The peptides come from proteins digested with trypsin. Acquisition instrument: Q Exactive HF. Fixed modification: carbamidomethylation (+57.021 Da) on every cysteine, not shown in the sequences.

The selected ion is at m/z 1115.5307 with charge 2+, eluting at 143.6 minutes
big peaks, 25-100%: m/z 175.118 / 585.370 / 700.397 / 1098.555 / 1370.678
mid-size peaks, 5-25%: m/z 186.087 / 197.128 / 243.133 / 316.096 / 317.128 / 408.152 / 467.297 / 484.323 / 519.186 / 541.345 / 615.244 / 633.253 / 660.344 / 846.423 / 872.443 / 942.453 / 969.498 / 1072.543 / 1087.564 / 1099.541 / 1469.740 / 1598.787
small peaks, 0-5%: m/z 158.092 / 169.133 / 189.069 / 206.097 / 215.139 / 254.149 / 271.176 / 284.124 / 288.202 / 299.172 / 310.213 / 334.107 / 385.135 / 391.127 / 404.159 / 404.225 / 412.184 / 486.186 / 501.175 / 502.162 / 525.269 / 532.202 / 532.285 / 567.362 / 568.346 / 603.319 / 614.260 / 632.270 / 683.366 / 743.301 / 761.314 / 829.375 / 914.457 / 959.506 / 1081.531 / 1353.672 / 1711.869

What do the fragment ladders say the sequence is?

With m/z 1115.5307 and charge 2+, the precursor has a neutral mass of 2229.047 Da.

y series, read from the C-terminus, starting from water plus a proton (19.018):
y1 175.118: +156.100 = R
y3 404.225: +229.107 = a gap consistent with Q + T
y4 532.285: +128.060 = Q
y5 603.319: +71.034 = A
y6 660.344: +57.025 = G
y7 846.423: +186.079 = W
y8 959.506: +113.083 = L/I
y9 1087.564: +128.058 = Q
y(n) 1370.678: +283.114 = a gap consistent with P + W
y(n) 1469.740: +99.062 = V
y(n) 1598.787: +129.047 = E
y(n) 1711.869: +113.082 = L/I
Taking the last y ion from MH+ leaves 518.19 = an unread stretch

From a start of one proton (1.007), the b ions read from the N-terminal end:
b(n) 334.107: +333.100 = a gap consistent with M(+15.99) + W
b(n) 391.127: +57.020 = G
b(n) 519.186: +128.059 = Q
b(n) 632.270: +113.084 = L/I
b(n) 761.314: +129.044 = E

Putting the steps together: <333.100>GQLEV<283.114>QLWGAQ<229.107>R. This is not a full sequence. Each L may be isoleucine.

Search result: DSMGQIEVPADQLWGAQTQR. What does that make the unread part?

333.100 Da is DSM, whose residues add up to 333.099.
283.114 Da is PAD, whose residues add up to 283.117.
229.107 Da is TQ, whose residues add up to 229.106.
Its calculated mass is 2229.048 Da, and the precursor gives 2229.047.

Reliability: near certain, 99%
Interpreted peaks: y_1-NH3 158.092; y_1 175.118; internal-PAD 284.124; internal-GQI 299.172; b_3-H2O 316.096; internal-MGQ 317.128; b_3 334.107; b_4 391.127; internal-SMGQ 404.159; y_3 404.225; internal-PADQ 412.184; b_5-H2O 501.175; b_5-NH3 502.162; b_5 519.186; internal-PADQL 525.269; y_4 532.285; y_5 603.319; b_6-H2O 614.260; b_6-NH3 615.244; b_6 632.270; y_6 660.344; b_7-H2O 743.301; b_7 761.314; y_7 846.423; y_8 959.506; y_9 1087.564; y_12 1370.678; y_13 1469.740; y_14 1598.787; y_15 1711.869